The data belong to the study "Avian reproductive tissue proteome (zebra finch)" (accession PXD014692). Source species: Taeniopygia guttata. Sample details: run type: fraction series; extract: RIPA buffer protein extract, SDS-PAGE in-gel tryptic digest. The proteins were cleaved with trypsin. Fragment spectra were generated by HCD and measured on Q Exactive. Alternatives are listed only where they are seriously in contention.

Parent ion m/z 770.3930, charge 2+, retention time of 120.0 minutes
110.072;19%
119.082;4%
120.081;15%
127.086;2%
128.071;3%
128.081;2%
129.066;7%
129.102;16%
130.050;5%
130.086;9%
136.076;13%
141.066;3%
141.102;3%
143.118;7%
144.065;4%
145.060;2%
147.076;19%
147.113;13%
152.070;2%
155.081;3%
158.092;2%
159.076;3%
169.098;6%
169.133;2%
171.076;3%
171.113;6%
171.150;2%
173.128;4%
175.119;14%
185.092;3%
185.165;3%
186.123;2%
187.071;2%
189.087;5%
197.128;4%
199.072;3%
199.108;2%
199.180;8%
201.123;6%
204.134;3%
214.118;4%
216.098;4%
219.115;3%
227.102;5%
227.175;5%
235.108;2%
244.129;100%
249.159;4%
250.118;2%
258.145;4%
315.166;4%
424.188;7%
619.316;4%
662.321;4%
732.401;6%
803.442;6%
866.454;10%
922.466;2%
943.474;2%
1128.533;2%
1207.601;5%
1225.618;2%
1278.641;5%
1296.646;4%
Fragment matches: y(1) 147.076 | y(2) 244.129 | y(3) 315.166 | b(6) 619.316 | b(7) 732.401 | b(8) 803.442 | b(12) 1225.618 | b(13) 1296.646 | y(1)-H2O 129.066 | y(1)-NH3 130.050 | y(2)-NH3 227.102 | y(6)-H2O 662.321 | b(12)-H2O 1207.601 | b(13)-H2O 1278.641 | a(2) 145.060 | a(3) 258.145 | internal-GT-H2O 141.066 | internal-AP-CO 141.102 | internal-GL-CO 143.118 | internal-GT 159.076 | internal-AP 169.098 | internal-PV-CO 169.133 | internal-GL 171.113 | internal-PV 197.128 | immonium H 110.072 | immonium Y 136.076
Possible identities:
* DGLPVHLAGTYTAPQ	0.90
Modified residues: none | Molecular formula: C69H106N18O22 | Calculated mass: 1538.7729 Da | Precursor mass error: -0.9 ppm | Bond coverage: 6 of 14 | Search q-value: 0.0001